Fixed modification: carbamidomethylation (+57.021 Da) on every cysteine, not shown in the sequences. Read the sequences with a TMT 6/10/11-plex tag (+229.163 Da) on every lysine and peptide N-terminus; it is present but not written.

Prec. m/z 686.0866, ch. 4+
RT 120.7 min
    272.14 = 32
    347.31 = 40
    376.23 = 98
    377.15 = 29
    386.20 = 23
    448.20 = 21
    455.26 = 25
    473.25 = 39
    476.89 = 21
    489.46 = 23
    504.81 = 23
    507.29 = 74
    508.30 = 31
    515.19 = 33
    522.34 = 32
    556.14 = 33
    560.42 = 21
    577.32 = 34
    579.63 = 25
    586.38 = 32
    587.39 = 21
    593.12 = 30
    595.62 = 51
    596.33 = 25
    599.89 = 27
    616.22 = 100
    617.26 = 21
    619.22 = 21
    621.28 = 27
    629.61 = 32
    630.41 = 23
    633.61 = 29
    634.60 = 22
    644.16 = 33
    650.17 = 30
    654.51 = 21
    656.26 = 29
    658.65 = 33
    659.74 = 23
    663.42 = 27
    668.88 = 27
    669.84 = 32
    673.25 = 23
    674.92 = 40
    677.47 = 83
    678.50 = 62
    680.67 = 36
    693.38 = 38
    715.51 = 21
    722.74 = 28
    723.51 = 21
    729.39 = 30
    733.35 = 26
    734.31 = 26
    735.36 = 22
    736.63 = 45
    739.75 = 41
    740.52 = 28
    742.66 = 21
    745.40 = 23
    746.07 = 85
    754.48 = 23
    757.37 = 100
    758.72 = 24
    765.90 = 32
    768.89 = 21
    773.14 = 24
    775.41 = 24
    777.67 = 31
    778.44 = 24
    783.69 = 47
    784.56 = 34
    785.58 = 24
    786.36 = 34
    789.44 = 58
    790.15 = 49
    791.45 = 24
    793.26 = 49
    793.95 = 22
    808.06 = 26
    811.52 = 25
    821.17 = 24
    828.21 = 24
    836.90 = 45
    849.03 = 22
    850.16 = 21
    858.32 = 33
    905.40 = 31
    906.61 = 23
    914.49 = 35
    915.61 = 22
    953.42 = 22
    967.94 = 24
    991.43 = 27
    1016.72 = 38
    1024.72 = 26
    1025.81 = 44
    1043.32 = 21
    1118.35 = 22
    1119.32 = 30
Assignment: IAELEEEQSQGSTTNSDWMK
Reliability: confident
Modifications: only the fixed ones
Molecular formula: C110[13C]8H187N27[15N]2O43S
Precursor error: -3.4 ppm
Explained intensity: 15%
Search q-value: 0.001
Protein match: Microtubule-associated protein 1B (MAP1B, P46821)
Taxon: Homo sapiens
Measured neutral mass: 2740.317 Da
Order not shown by the fragments: I1-L4, E5-Q8, Q10-S12, T13-D17
Labelled peaks: y_1+ (376.23), y_2+ (507.29), y_3+ (693.38), y_11++ (742.66), y_12++ (786.36), b_4+ (656.26), b_12++ (765.90), y_6-H2O+ (991.43), a_2+ (386.20), a_3+ (515.19), b_6+ or y_14++ (914.49), y_1+ isotope (377.15), y_2+ isotope (508.30)

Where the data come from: This one is from Homo sapiens. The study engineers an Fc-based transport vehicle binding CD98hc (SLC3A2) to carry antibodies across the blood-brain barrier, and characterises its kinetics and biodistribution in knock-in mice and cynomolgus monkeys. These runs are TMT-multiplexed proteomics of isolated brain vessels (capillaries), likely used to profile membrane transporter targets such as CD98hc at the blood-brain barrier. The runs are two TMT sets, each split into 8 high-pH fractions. The digest was prepared with trypsin. Measured on Orbitrap Fusion (CID). Fragments were measured at unit resolution, so match them within 0.5 m/z.